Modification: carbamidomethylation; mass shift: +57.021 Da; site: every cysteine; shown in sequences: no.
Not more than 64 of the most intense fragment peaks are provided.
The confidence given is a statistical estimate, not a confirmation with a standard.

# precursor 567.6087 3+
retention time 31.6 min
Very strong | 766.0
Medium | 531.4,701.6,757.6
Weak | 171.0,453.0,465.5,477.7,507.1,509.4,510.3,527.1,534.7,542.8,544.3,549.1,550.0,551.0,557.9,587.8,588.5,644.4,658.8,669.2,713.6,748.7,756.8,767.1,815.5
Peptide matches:
  AVENILSWSE(+14.02)NCHK (70%)
Measured neutral mass: 1699.804 Da
Assignments: 531.4 [y8 2+] | 587.8 [y9 2+] | 701.6 [y11 2+] | 766.0 [y12 2+] | 527.1 [b5] | 756.8 [y12-H2O 2+]

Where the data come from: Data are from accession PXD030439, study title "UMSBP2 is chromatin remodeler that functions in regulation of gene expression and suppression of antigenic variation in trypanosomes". The specimen is from Trypanosoma brucei. The sample: material: cell lysate; treatment: affinity pull-down with TbUMSBP2 bait; extract: high-salt eluate, SDS-PAGE gel band, tryptic digest. The proteins were cleaved with trypsin. How were the spectra acquired? On LTQ Orbitrap, using CID. Expect fragment mass errors of up to 0.5 m/z.